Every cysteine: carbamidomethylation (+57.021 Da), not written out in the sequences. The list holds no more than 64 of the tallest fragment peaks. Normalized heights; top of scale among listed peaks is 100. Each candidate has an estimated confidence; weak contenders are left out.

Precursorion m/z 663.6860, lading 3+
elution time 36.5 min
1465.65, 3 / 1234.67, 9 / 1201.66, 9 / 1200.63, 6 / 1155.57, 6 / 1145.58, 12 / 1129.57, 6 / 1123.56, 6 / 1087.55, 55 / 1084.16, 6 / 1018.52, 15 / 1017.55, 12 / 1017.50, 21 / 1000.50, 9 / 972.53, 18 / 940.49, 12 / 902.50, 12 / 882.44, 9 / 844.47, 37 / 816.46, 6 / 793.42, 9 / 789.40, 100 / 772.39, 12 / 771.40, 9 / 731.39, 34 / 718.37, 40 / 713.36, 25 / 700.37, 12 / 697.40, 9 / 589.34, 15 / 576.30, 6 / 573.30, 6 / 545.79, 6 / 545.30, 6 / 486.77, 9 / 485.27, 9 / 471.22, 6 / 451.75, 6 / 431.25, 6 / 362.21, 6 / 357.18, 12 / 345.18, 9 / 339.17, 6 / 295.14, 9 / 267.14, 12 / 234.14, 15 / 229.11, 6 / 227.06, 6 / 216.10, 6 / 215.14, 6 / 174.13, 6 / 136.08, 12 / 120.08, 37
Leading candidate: FFIHSVIQDLAENLQSK
How sure: 0.99
Precursor error: -0.3 ppm; Matched intensity: 72%; Cleavages seen: 11 of 16; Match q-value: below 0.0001; Observed mass: 1988.036 Da; Stretches of unproven order: I3-H4, S5-V6, N13-L14, S16-K17
Ions assigned:
789.40: y7+
1087.55: b9+
718.37: y6+
120.08: immonium F
844.47: b7+
731.39: b6+
713.36: b6-H2O+
1017.50: y9+
972.53: b8+
234.14: y2+
589.34: y5+
267.14: a2+
700.37: y6-H2O+
772.39: y7-NH3+
902.50: y8+
1145.58: y10+
295.14: b2+
345.18: y3-NH3+
486.77: b8++
771.40: y7-H2O+
1000.50: y9-NH3+
216.10: int(QS)
362.21: y3+
451.75: y8++
545.30: b4+
573.30: y10++
1200.63: b10+

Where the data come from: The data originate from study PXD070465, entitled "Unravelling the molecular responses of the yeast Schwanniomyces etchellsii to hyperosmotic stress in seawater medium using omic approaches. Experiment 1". The sample: organism: Schwanniomyces etchellsii; strain: CECT 11406; material: yeast cells. Peptides were generated by digestion with trypsin. Spectra from TripleTOF 6600+.